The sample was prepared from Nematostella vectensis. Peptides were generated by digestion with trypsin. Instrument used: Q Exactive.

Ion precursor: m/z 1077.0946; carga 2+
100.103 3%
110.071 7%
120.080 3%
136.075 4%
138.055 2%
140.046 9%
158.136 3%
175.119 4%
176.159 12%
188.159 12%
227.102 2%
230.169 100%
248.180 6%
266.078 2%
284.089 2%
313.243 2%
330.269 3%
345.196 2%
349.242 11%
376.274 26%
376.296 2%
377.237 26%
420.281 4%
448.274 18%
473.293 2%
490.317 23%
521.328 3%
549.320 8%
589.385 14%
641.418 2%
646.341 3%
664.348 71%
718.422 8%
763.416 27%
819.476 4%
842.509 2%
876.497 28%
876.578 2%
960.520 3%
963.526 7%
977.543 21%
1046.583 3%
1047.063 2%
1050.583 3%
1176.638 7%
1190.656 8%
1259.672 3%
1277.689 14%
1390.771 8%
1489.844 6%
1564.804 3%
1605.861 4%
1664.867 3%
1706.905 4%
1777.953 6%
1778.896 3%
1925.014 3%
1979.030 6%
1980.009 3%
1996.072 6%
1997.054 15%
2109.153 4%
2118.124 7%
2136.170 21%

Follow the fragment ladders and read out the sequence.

The precursor sits at m/z 1077.0946 with charge 2+, so the neutral mass is 2152.175 Da.

y-ion ladder, read starting at the C-terminus, from H2O plus a proton (19.018):
y1 376.274: +357.256 = K(+229.16)
y2 490.317: +114.043 = N
y3 589.385: +99.068 = V
y4 718.422: +129.037 = E
y5 819.476: +101.054 = T
y7 977.543: +158.067 = possibly A + S, or G + T
y9 1190.656: +213.113 = possibly G + R, or N + V
y11 1390.771: +200.115 = possibly L/I + S, or T + V
y12 1489.844: +99.073 = V
Mass difference, last y ion to MH+: 663.34 = an unresolved gap

The b series goes from the N-terminus, and its starting value is a proton (1.007):
b1 377.237: +376.230 = F with the terminal +229.16
b2 448.274: +71.037 = A
b3 549.320: +101.046 = T
b4 664.348: +115.028 = D
b5 763.416: +99.068 = V
b6 876.497: +113.081 = L/I
b7 963.526: +87.029 = S
b9 1176.638: +213.112 = possibly G + R, or N + V
b10 1277.689: +101.051 = T
b? 1564.804: +287.115 = possibly T + W
Difference between MH+ less water and the last b ion: 570.37 = an unresolved gap

Across the two ladders, b 1277.689 to the complement of y 819.476: 57.02 = G

Reading, N- to C-terminus: (+229.16)-FATDVLS[gap 213.112]TGTEVNK(+229.16) (unresolved stretches are given as masses). Each L may be isoleucine.

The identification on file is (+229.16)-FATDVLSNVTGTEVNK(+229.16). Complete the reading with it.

213.112 = NV (calculated 213.111)
The whole peptide comes to 2152.178 Da, against 2152.175 measured.

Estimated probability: 99%
Fragment ions: 120.080 imm. F, 230.169 tag ion, 349.242 a1, 376.274 y1, 377.237 b1, 420.281 a2, 448.274 b2, 473.293 y2-NH3, 490.317 y2, 521.328 a3, 549.320 b3, 589.385 y3, 646.341 b4-H2O, 664.348 b4, 718.422 y4, 763.416 b5, 819.476 y5, 876.497 b6, 960.520 y7-NH3, 963.526 b7, 977.543 y7, 1176.638 b9, 1190.656 y9, 1259.672 b10-H2O, 1277.689 b10, 1390.771 y11, 1489.844 y12, 1564.804 b13